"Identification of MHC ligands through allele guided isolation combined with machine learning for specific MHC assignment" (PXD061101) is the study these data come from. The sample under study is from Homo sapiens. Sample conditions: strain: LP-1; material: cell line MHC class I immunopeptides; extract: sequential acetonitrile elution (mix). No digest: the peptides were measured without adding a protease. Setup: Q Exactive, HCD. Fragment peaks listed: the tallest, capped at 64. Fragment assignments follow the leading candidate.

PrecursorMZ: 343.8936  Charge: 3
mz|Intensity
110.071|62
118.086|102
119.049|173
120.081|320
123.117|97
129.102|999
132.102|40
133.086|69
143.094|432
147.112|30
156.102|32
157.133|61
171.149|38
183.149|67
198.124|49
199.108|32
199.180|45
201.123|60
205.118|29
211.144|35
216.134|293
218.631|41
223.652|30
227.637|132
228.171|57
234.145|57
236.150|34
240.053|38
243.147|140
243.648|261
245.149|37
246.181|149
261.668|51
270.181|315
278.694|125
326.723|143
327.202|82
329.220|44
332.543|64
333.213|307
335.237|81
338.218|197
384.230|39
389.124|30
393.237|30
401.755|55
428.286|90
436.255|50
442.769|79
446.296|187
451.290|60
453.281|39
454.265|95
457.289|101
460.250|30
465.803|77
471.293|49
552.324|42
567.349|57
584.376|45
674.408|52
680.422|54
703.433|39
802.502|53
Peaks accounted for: 118.086 y1 +V, 246.181 y2 +K, 333.213 y3 +S, 446.296 y4 +L, 223.652 y4^2, 674.408 y6 +DI, 802.502 y7 +K, 401.755 y7^2, 451.290 y8^2 +V, 228.171 b2 +KV, 471.293 b4 +KD, 236.150 b4^2, 584.376 b5 +I, 428.286 y4-H2O, 393.237 y7-NH3^2, 211.144 b2-NH3, 453.281 b4-H2O, 454.265 b4-NH3, 227.637 b4-NH3^2, 567.349 b5-NH3, 338.218 prec-NH3^3, 329.220 internal-LSK
Rank 1: KVKDILSKV
Conf.: very high, 99%
Close rivals: none close
Mods: none | Elemental formula: C47H88N12O13 | Theoretical neutral mass: 1028.6594 Da | Precursor error: -0.4 ppm | Matched intensity: 28% | Protein match: Protein FAM98B (FAM98B, Q52LJ0) | Protein positions: 177-185 | Neutral mass: 1028.659 Da | Residues whose order the peaks leave open: none